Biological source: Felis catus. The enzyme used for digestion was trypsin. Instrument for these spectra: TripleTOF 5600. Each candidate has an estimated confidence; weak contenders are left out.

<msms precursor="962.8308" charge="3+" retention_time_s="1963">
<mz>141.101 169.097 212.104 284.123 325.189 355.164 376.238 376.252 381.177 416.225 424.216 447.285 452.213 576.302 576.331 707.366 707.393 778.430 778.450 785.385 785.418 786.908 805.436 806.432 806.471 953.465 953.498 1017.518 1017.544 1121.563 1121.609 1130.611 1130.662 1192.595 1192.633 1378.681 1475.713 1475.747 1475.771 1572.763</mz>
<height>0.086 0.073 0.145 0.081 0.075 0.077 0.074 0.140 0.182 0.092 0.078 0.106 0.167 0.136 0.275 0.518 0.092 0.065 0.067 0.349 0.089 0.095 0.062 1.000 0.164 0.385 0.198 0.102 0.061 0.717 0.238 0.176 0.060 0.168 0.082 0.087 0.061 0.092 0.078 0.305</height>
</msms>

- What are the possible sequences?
  (+304.21)-AAEMVPNLPSPPGEAPAPAPASNPSGR
Estimated confidence: firm

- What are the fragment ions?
  int AP-CO = 141.101, int AP = 169.097, int PN = 212.104, int PGE = 284.123, b1 = 376.252, int PPGE = 381.177, y4 = 416.225, int PAPAS = 424.216, b2 = 447.285, int PPGEA = 452.213, b3 = 576.331, b4 = 707.366, y8 = 785.385, b5 = 806.432, y10 = 953.465, b7 = 1017.544, y12 = 1121.563, b8 = 1130.611, y13 = 1192.595, y15 = 1378.681, y16 = 1475.713, y17 = 1572.763

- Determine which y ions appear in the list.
  y4, y8, y10, y12, y13, y15, y16 and y17.

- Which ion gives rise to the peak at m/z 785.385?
  It is y8 at m/z 785.385: the last 8 residues (PASNPSGR), charge 1+.

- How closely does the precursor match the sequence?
  +2.0 ppm, based on a calculated m/z of 962.8289.